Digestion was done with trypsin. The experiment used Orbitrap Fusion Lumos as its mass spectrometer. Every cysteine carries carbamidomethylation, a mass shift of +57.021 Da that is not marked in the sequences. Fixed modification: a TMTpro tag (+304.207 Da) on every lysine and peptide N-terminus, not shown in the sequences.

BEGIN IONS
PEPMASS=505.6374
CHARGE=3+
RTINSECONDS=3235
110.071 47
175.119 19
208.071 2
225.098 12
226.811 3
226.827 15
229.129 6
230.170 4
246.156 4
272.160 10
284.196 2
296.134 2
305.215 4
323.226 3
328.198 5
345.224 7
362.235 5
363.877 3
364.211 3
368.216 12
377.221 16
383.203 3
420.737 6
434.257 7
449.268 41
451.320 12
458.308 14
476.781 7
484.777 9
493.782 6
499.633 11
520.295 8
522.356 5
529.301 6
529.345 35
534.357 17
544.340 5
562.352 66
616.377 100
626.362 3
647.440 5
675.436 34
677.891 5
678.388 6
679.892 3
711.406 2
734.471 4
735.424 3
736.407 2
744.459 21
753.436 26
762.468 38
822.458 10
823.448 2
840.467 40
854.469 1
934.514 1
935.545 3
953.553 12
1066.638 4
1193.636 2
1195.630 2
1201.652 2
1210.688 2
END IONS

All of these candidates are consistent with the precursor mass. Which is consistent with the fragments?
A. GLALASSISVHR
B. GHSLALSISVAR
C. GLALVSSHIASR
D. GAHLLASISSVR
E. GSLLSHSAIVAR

E, sequence GSLLSHSAIVAR. Matched b and y ion counts: 2 for A, 4 for B, 2 for C, 2 for D and 19 for E.

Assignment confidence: 0.99
Peak labels:
- 175.119: y1
- 246.156: y2
- 345.224: y3
- 458.308: y4
- 529.345: y5
- 616.377: y6
- 753.436: y7
- 377.221: y7²⁺
- 840.467: y8
- 420.737: y8²⁺
- 953.553: y9
- 1066.638: y10
- 362.235: b1
- 449.268: b2
- 562.352: b3
- 675.436: b4
- 762.468: b5
- 493.782: b7²⁺
- 529.301: b8²⁺
- 229.129: y2-NH3
- 328.198: y3-NH3
- 735.424: y7-H2O
- 736.407: y7-NH3
- 368.216: y7-H2O²⁺
- 822.458: y8-H2O
- 823.448: y8-NH3
- 935.545: y9-H2O
- 544.340: b3-H2O
- 744.459: b5-H2O
- 484.777: b7-H2O²⁺
- 520.295: b8-H2O²⁺
- 534.357: a3
- 647.440: a4
- 734.471: a5
- 499.633: parent-H2O³⁺
- 225.098: int(SH)
- 272.160: int(SAI)
- 284.196: int(AIV)
- 296.134: int(HSA)
- 110.071: H immonium
- 305.215: cleaved tag